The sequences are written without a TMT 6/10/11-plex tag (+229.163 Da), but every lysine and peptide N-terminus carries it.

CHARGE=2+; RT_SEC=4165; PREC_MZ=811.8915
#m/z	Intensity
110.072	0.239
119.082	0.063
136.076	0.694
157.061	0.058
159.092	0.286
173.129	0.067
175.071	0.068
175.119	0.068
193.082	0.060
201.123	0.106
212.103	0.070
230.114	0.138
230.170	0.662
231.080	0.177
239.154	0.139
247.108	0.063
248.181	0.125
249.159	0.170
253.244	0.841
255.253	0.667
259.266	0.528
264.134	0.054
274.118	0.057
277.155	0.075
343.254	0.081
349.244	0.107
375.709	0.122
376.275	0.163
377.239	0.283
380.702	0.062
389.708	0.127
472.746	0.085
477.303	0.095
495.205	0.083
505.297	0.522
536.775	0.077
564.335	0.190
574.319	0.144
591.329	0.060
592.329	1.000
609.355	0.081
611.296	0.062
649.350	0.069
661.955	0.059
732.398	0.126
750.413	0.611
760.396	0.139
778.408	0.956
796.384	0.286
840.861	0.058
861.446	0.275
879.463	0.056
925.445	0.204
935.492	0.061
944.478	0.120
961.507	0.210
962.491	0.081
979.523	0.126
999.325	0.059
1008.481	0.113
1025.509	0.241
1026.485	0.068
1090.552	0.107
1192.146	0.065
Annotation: 193.08 [y2 +SS], 377.24 [b1 +F], 505.30 [b2 +Q], 592.33 [b3 +S], 778.41 [b4 +W], 925.45 [b5 +M(+15.99)], 1026.49 [b6 +T], 175.07 [y2-H2O], 574.32 [b3-H2O], 760.40 [b4-H2O], 861.45 [b5-CH4SO], 962.49 [b6-CH4SO], 1008.48 [b6-H2O], 1090.55 [b7-CH4SO], 349.24 [a1], 477.30 [a2], 564.34 [a3], 750.41 [a4], 136.08 [imm Y], 159.09 [imm W], 230.17 [intact tag]
ID: FQSWM(+15.99)TQYLSS
Match confidence: 99%
Competing matches: n/a
Formula: C71[13C]4H108N15[15N]O22S
Calculated mass: 1621.7649 Da
Mass error: +2.2 ppm
Matched intensity: 52%
Bond coverage: 7 of 10
Organism: Pisum sativum
Observed mass: 1621.768 Da

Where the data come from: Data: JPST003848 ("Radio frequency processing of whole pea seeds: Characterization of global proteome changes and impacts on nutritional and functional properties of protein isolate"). The sample analysed here came from Lathyrus oleraceus subsp. oleraceus. Protein isolate from pea seeds, TMT labelling, fractionation into 8 fractions per plex, LC-MS/MS on Q Exactive. Experimental condition: material: seed protein isolate. Digest: trypsin. Data were collected on Q Exactive.